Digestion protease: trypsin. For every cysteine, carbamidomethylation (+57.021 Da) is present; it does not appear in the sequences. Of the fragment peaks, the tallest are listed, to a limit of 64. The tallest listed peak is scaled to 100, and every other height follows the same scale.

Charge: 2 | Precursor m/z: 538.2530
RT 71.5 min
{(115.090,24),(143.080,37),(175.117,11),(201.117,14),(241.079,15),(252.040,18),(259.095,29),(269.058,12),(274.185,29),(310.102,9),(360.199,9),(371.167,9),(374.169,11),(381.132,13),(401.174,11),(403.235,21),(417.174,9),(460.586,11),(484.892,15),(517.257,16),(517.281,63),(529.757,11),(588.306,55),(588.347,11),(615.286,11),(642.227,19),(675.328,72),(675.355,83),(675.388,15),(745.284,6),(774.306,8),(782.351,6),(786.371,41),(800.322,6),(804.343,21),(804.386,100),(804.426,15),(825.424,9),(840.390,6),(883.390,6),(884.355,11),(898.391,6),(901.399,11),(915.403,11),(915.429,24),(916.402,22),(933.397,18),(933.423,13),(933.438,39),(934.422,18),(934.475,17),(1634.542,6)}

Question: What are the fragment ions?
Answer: y1+ +R at 175.12; y2+ +V at 274.19; y3+ +E at 403.24; y4+ +N at 517.28; y5+ +A at 588.31; y6+ +S at 675.36; y7+ +E at 804.39; y8+ +E at 933.42; b2+ +AA at 143.08; b4+ +EE at 401.17; b9+ at 901.40; y7-H2O+ at 786.37; y8-H2O+ at 915.43; y8-NH3+ at 916.40; b9-H2O+ at 883.39; b9-NH3+ at 884.36; a2+ at 115.09; p-NH3++ at 529.76; internal EE-H2O at 241.08; internal EE at 259.10

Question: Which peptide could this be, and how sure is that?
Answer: AAEESANEVR (confident)

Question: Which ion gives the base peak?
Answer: It is y7+ at m/z 804.386: the last 7 residues (ESANEVR), charge 1+.

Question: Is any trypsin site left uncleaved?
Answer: None.

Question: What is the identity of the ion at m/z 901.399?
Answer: m/z 901.399 is labelled b9+, which refers to the first 9 residues (AAEESANEV), charge 1+.